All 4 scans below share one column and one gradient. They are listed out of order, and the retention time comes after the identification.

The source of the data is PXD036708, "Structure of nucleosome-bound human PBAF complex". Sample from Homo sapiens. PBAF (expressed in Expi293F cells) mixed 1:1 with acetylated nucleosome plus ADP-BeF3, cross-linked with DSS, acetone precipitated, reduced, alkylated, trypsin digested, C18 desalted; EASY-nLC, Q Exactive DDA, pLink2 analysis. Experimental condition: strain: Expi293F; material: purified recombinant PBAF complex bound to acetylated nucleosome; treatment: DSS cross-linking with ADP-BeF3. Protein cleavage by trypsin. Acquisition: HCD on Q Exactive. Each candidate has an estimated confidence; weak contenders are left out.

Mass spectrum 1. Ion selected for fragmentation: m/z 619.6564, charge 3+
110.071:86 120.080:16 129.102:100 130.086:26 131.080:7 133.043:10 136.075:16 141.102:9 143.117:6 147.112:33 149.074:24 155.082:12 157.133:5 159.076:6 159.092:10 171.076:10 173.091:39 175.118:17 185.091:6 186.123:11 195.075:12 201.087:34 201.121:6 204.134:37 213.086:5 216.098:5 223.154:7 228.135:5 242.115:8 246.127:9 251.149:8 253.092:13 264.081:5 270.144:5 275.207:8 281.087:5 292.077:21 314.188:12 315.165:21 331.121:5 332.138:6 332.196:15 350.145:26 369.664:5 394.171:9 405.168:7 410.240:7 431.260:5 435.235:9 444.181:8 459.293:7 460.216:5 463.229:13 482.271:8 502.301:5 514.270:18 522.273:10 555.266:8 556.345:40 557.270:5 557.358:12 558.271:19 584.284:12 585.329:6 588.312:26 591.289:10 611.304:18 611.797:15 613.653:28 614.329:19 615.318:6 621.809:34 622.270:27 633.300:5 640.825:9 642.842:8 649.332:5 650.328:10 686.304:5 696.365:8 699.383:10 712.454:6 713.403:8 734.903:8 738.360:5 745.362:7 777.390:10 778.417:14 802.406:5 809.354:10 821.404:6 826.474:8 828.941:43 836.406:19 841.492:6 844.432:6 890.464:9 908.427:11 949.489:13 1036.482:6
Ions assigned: 147.112: y1 +K, 275.207: y2 +K, 459.293: y4 +PS, 556.345: y5 +P, 642.842: y12^2, 699.383: y13^2 +I, 734.903: y14^2 +A, 778.417: y15^2 +S, 828.941: y16^2 +T, 201.087: b2 +AE, 129.102: y1-H2O, 130.086: y1-NH3, 173.091: a2, 613.653: parent-H2O^3, 331.121: int SQD, 410.240: int PPSK
Best candidate: AETSAISQDLEGVPPSKK
Estimated confidence: 99%
Elution time: 36.3 minutes

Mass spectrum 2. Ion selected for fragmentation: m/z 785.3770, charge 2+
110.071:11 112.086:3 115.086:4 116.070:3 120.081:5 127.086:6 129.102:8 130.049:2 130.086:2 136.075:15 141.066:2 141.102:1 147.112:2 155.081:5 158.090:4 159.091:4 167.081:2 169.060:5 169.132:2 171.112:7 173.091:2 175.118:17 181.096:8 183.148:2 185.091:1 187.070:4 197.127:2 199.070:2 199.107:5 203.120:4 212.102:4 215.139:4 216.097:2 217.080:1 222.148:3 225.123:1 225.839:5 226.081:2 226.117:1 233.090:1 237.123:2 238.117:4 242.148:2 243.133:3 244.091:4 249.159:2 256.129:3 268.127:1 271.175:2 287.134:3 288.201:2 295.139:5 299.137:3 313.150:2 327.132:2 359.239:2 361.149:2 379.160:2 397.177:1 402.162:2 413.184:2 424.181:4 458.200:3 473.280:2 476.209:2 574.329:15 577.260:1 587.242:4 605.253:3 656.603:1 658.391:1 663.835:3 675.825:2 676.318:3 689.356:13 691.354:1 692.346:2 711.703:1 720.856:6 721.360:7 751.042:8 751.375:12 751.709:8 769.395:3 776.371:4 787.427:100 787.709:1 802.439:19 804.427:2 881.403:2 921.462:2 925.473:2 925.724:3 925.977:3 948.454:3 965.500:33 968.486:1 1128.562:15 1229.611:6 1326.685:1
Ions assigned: 175.118: y1 +R, 288.201: y2 +L, 359.239: y3 +A, 473.280: y4 +N, 574.329: y5 +T, 689.356: y6 +D, 802.439: y7 +I, 965.500: y8 +Y, 1128.562: y9 +Y, 1229.611: y10 +T, 663.835: y11^2 +P, 692.346: y12^2 +G, 720.856: y13^2 +G, 187.070: b2 +Q(+0.98)G, 244.091: b3 +G, 605.253: b6 +PTY, 881.403: b8 +YI, 158.090: y1-NH3, 271.175: y2-NH3, 169.060: b2-H2O, 226.081: b3-H2O, 424.181: b5-H2O, 587.242: b6-H2O, 216.097: a3, 577.260: a6, 776.371: parent-H2O^2, 212.102: int GGP, 238.117: int GPT-H2O, 256.129: int GPT, 287.134: int TNA, 313.150: int GGPT, 402.162: int DTNA, 112.086: imm(R-NH3), 136.075: imm(Y), 721.360: y13^2 isotope
Best candidate: Q(+0.98)GGPTYYIDTNALR
Estimated confidence: 99%
Elution time: 77.9 minutes

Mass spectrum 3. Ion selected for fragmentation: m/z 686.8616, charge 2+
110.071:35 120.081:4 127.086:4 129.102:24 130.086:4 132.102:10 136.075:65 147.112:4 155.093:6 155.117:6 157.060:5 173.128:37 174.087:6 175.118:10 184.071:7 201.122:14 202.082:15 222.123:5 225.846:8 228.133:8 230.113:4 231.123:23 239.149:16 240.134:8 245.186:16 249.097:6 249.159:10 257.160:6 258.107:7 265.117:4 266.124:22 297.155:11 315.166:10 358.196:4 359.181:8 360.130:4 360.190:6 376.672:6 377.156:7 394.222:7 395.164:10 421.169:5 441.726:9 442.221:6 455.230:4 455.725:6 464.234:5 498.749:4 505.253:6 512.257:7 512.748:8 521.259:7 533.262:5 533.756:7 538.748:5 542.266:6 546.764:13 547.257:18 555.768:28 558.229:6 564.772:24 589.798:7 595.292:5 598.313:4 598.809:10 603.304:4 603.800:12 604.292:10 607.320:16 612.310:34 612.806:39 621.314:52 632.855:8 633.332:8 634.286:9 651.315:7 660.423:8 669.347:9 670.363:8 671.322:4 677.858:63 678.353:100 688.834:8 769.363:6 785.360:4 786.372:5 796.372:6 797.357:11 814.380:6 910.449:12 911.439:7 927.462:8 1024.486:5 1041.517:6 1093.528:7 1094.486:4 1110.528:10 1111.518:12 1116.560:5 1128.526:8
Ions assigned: 132.102: y1 +L, 245.186: y2 +I, 1116.560: y9, 257.160: b2 +QK, 394.222: b3 +H, 651.315: b5 +QE, 814.380: b6 +Y, 927.462: b7 +L, 464.234: b7^2, 1041.517: b8 +N, 521.259: b8^2, 1128.526: b9 +S, 564.772: b9^2, 621.314: b10^2 +I, 239.149: b2-H2O, 240.134: b2-NH3, 505.253: b4-NH3, 634.286: b5-NH3, 796.372: b6-H2O, 797.357: b6-NH3, 910.449: b7-NH3, 455.230: b7-H2O^2, 455.725: b7-NH3^2, 1024.486: b8-NH3, 512.257: b8-H2O^2, 512.748: b8-NH3^2, 1110.528: b9-H2O, 1111.518: b9-NH3, 555.768: b9-H2O^2, 612.310: b10-H2O^2, 612.806: b10-NH3^2, 677.858: parent-H2O^2, 678.353: parent-NH3^2, 173.128: int SI-CO, 174.087: int NS-CO, 184.071: int NS-H2O, 201.122: int SI, 202.082: int NS, 228.133: int LN, 230.113: int QE-CO, 258.107: int QE, 266.124: int HQ, 297.155: int LNS-H2O, 315.166: int LNS, 377.156: int HQE-H2O, 395.164: int HQE, 421.169: int QEY, 558.229: int HQEY, 110.071: imm(H), 136.075: imm(Y)
Best candidate: QKHQEYLNSIL
Estimated confidence: 99%
Elution time: 39.1 minutes

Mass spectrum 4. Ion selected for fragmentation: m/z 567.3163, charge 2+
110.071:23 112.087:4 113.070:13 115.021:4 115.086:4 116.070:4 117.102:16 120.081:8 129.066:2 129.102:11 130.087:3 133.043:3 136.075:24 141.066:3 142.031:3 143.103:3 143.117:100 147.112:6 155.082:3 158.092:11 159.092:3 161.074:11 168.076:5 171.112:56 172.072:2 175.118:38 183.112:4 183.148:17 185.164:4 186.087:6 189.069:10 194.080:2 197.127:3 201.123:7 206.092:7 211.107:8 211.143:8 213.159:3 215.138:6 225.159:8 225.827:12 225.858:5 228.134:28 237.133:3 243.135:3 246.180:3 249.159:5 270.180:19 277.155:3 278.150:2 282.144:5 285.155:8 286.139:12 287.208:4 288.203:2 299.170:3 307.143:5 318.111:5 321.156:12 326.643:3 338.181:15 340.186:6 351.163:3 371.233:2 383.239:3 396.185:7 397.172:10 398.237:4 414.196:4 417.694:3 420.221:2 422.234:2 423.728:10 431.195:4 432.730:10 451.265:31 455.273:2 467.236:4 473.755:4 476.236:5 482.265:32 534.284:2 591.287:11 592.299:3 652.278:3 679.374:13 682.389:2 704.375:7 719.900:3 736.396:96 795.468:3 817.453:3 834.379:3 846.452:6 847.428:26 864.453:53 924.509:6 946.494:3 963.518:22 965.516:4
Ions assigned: 175.118: y1 +R, 338.181: y2 +Y, 451.265: y3 +L, 679.374: y5 +LD, 736.396: y6 +G, 864.453: y7 +Q, 432.730: y7^2, 963.518: y8 +V, 482.265: y8^2, 171.112: b2 +GI, 270.180: b3 +V, 398.237: b4 +Q, 158.092: y1-NH3, 321.156: y2-NH3, 847.428: y7-NH3, 423.728: y7-H2O^2, 946.494: y8-NH3, 473.755: y8-NH3^2, 143.117: a2, 185.164: int IV-CO, 186.087: int QG, 213.159: int IV, 228.134: int VQ, 249.159: int LY-CO, 277.155: int LY, 285.155: int VQG, 286.139: int GLD, 299.170: int QGL, 414.196: int QGLD, 112.087: imm(R-NH3), 136.075: imm(Y)
Best candidate: GIVQGLDLYR
Estimated confidence: 99%
Elution time: 64.3 minutes